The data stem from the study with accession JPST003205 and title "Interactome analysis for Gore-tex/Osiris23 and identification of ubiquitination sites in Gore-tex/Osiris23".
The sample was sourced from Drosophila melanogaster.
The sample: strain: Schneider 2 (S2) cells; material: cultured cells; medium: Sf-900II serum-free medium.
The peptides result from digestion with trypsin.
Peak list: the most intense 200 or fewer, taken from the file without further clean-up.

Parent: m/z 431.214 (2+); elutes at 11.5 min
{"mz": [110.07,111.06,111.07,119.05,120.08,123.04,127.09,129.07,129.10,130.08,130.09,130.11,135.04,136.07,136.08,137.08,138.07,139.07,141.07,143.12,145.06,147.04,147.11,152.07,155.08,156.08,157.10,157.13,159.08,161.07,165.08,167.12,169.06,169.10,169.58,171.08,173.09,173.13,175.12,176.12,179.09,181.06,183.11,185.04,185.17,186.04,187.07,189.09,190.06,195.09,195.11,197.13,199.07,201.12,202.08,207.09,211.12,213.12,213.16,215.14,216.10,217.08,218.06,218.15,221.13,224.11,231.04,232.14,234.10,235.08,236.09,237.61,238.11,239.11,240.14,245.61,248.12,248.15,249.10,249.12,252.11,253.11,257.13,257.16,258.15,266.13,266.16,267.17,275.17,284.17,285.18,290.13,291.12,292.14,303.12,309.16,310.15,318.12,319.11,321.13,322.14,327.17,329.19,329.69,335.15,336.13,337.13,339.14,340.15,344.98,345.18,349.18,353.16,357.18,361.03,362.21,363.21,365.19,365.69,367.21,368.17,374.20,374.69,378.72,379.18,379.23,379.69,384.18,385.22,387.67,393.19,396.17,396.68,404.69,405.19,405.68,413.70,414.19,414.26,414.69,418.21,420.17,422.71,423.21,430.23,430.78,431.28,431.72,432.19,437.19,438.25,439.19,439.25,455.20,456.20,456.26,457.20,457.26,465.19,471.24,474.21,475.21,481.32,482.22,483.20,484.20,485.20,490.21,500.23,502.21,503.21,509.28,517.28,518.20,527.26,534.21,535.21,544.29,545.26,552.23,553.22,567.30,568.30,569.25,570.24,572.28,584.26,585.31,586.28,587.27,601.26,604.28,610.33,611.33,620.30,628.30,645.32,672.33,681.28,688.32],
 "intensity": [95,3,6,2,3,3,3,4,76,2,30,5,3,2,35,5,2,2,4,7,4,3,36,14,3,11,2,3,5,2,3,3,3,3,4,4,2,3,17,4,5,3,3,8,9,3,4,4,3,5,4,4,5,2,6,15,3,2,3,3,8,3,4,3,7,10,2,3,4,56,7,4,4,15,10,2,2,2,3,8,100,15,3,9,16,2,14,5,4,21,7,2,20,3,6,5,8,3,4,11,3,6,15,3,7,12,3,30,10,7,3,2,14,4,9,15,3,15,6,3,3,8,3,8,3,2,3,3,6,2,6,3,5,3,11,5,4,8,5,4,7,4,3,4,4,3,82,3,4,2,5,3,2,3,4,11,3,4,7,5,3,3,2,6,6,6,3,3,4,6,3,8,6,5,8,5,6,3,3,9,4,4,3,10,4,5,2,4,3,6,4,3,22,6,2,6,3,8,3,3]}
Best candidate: NHTFSQK (prob. 99%)
Calculated monoisotopic mass: 860.4141 Da
Matched intensity: 43%
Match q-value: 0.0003
Taxon: Drosophila melanogaster
Measured neutral mass: 860.413 Da
Annotation: immonium H at 110.07 | immonium H 13C at 111.07 | immonium F at 120.08 | y_1-H2O at 129.10 | y_1-NH3 at 130.09 | y_1-H2O 13C at 130.11 | y_1 at 147.11 | int(HT-CO) at 211.12 | int(SQ) at 216.10 | int(TF-CO) at 221.13 | a_2 at 224.11 | b_2-H2O at 234.10 | b_2-NH3 at 235.08 | b_2-NH3 13C at 236.09 | int(HT) at 239.11 | int(TF) at 249.12 | b_2 at 252.11 | b_2 13C at 253.11 | y_2-H2O at 257.16 | y_2-NH3 at 258.15 | y_2 at 275.17 | b_3-H2O at 335.15 | b_3-NH3 at 336.13 | y_3-NH3 at 345.18 | b_3 at 353.16 | y_3 at 362.21 | y_3 13C at 363.21 | y_6-H2O++ at 365.19 | y_6-H2O++ 13C at 365.69 | y_6++ at 374.20 | y_6++ 13C at 374.69 | parent-NH3++ at 422.71 | parent-NH3++ 13C at 423.21 | b_4-H2O at 482.22 | b_4-NH3 at 483.20 | b_4 at 500.23 | y_4 at 509.28 | b_5-H2O at 569.25 | b_5 at 587.27 | y_5 at 610.33 | y_5 13C at 611.33